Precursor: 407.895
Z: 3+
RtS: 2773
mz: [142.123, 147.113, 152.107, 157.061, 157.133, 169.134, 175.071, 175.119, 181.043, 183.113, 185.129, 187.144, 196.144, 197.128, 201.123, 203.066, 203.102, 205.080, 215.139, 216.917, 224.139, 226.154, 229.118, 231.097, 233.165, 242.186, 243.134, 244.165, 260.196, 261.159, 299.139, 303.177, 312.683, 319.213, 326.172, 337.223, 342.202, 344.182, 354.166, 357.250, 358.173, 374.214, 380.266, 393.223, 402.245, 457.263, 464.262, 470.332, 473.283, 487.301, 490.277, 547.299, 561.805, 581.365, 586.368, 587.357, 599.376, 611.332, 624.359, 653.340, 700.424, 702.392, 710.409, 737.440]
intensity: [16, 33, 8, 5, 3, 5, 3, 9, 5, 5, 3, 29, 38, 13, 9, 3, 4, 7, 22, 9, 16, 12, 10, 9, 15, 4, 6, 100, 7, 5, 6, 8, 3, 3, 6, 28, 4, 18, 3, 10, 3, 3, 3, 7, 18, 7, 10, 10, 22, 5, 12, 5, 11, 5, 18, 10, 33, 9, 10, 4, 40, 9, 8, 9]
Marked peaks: 175.119: y1, 303.177: y2, 374.214: y3, 487.301: y4, 624.359: y5, 312.683: y5++, 737.440: y6, 561.805: y10++
Ranking:
#1 VGDNVLHLAQR, probability 0.90
PTMs: none
Calculated monoisotopic mass: 1220.6626 Da
Matched intensity: 8%
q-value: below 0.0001
Neutral mass: 1220.663 Da
Probably co-isolated: LTEIIPK, charge 2, m/z 407.26; its peaks: 147.113: y1, 215.139: b2, 244.165: y2, 344.182: b3, 357.250: y3, 457.263: b4, 470.332: y4, 599.376: y5, 700.424: y6

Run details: Origin (species): Bos taurus. Experimental condition: material: testes parenchyma. The proteins had been digested by trypsin. Instrument: Q Exactive, HCD.